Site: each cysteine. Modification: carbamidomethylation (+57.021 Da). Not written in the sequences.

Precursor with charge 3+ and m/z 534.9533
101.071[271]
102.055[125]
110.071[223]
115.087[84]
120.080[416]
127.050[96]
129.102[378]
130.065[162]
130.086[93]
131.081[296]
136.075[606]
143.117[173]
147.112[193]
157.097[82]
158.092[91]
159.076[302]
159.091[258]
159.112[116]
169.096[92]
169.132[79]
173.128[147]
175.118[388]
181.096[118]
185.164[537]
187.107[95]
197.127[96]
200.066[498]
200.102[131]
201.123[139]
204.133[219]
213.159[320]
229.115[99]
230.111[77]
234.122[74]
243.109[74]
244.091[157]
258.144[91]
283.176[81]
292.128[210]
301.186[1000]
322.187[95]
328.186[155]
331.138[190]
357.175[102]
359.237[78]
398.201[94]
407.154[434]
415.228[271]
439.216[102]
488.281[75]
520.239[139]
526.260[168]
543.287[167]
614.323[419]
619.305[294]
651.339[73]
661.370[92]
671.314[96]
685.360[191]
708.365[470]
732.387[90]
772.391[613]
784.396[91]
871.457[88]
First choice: VLYQDLVSAAQNPGK - almost certain
Formula: C71H115N19O23 | Calculated monoisotopic mass: 1601.8413 Da | Precursor error: -2.0 ppm | Intensity explained: 63% | Bonds covered: 11 of 14 | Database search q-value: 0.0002 | Precursor neutral mass: 1601.838 Da | Stretches of unproven order: V1-L2, Y3-D5
Ions assigned: 301.19 [y3] | 772.39 [y8] | 136.08 [Y immonium] | 185.16 [a2] | 407.15 [internal-YQD] | 614.32 [y6] | 129.10 [y1-H2O] | 213.16 [b2] | 159.08 [internal-SA] | 131.08 [internal-SA-CO] | 619.31 [b5] | 415.23 [y4] | 101.07 [Q immonium] | 204.13 [y2] | 292.13 [internal-YQ] | 147.11 [y1] | 685.36 [y7] | 526.26 [y5-NH3] | 543.29 [y5] | 244.09 [internal-QD] | 328.19 [internal-DLV] | 520.24 [internal-LYQD] | 200.10 [internal-AQ] | 357.18 [internal-QDL] | 187.11 [y2-NH3] | 398.20 [y4-NH3] | 130.09 [y1-NH3] | 258.14 [internal-VSA] | 732.39 [b6] | 871.46 [y9] | 283.18 [y3-H2O] | 230.11 [internal-SAA] | 243.11 [internal-QN]

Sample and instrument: The protease used was trypsin. Instrument: Q Exactive HF (fragmentation by HCD).